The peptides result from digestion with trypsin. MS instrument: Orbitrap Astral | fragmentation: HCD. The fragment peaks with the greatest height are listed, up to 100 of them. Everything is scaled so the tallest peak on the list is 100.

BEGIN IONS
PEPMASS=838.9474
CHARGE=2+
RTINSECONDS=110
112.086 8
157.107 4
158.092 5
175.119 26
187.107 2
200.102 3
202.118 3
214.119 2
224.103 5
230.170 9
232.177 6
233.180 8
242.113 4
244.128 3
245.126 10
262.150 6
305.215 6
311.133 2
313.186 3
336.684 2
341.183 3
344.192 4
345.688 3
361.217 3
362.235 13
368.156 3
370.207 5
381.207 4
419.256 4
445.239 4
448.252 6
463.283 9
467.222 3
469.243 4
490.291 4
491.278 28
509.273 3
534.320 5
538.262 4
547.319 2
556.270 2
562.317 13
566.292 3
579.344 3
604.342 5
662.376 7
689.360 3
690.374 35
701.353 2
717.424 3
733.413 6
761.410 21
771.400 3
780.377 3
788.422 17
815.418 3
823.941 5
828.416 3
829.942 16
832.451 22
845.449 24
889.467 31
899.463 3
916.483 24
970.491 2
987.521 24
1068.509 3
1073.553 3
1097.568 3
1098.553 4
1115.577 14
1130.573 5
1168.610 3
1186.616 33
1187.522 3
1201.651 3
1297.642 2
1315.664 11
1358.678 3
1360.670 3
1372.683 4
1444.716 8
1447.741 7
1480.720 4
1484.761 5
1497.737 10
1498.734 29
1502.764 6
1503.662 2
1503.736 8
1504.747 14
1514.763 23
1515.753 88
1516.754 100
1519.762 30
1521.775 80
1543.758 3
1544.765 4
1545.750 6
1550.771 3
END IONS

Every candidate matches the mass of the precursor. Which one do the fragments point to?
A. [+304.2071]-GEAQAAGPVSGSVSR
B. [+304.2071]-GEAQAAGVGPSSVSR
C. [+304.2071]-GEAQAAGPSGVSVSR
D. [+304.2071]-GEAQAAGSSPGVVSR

Result: C, [+304.2071]-GEAQAAGPSGVSVSR. Matches among the b and y ions: 19 for A, 20 for B, 23 for C and 18 for D.

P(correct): 99%
Peak identities:
- immonium R-NH3, 112.086
- y(1)-H2O+, 157.107
- y(1)-NH3+, 158.092
- y(1)+, 175.119
- VS internal, 187.107
- AQ internal, 200.102
- GPS-H2O internal, 224.103
- GPS internal, 242.113
- SGV internal, 244.128
- y(2)-NH3+, 245.126
- y(2)+, 262.150
- whole tag, 305.215
- PSGV internal, 341.183
- y(3)-NH3+, 344.192
- y(3)+, 361.217
- b(1)+, 362.235
- y(4)+, 448.252
- a(2)+, 463.283
- b(2)+, 491.278
- a(3)+, 534.320
- y(5)+, 547.319
- b(3)+, 562.317
- y(6)+, 604.342
- a(4)+, 662.376
- b(4)+, 690.374
- a(5)+, 733.413
- b(5)+, 761.410
- y(8)-NH3+, 771.400
- y(8)+, 788.422
- b(6)-NH3+, 815.418
- y(9)-NH3+, 828.416
- parent-H2O++, 829.942
- b(6)+, 832.451
- y(9)+, 845.449
- b(7)+, 889.467
- y(10)-NH3+, 899.463
- y(10)+, 916.483
- y(11)-NH3+, 970.491
- y(11)+, 987.521
- b(9)+, 1073.553
- y(12)-H2O+, 1097.568
- y(12)-NH3+, 1098.553
- y(12)+, 1115.577
- b(10)+, 1130.573
- y(13)-H2O+, 1168.610
- y(13)+, 1186.616
- y(14)-H2O+, 1297.642
- y(14)+, 1315.664
- b(14)-H2O+, 1484.761
- b(14)+, 1502.764